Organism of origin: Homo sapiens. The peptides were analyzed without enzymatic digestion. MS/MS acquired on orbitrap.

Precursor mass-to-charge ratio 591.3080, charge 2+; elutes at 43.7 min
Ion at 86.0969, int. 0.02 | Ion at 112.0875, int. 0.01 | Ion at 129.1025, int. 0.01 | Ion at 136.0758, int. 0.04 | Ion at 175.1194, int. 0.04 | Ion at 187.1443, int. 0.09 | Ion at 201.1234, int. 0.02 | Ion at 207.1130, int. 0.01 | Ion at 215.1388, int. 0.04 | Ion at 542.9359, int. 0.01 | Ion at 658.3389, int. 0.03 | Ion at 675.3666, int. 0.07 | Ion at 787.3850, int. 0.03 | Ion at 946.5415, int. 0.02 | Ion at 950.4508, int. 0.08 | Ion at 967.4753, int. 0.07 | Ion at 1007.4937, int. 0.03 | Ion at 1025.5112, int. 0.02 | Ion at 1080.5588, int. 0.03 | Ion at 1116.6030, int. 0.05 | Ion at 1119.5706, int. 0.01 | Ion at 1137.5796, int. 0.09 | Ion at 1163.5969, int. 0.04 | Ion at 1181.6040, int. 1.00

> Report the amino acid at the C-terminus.
Arginine (R)

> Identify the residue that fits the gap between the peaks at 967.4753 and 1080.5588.
gap=113.0835; residue=leucine or isoleucine (L/I); residue mass=113.0841

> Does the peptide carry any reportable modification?
No.

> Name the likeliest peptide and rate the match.
TLYEGTWRR, probability 99%

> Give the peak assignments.
86.0969 is immonium L/I; 112.0875 is immonium R-NH3; 136.0758 is immonium Y; 175.1194 is y1; 187.1443 is a2; 215.1388 is b2; 658.3389 is y5-NH3; 675.3666 is y5; 787.3850 is y6-NH3; 950.4508 is y7-NH3; 967.4753 is y7; 1007.4937 is b8; 1080.5588 is y8; 1181.6040 is p

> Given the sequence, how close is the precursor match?
Calculated m/z: 591.3067; error: +2.1 ppm.

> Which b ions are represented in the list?
b2 and b8.

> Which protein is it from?
Calpain-1 catalytic subunit (CAPN1, P07384), residues 369 to 377.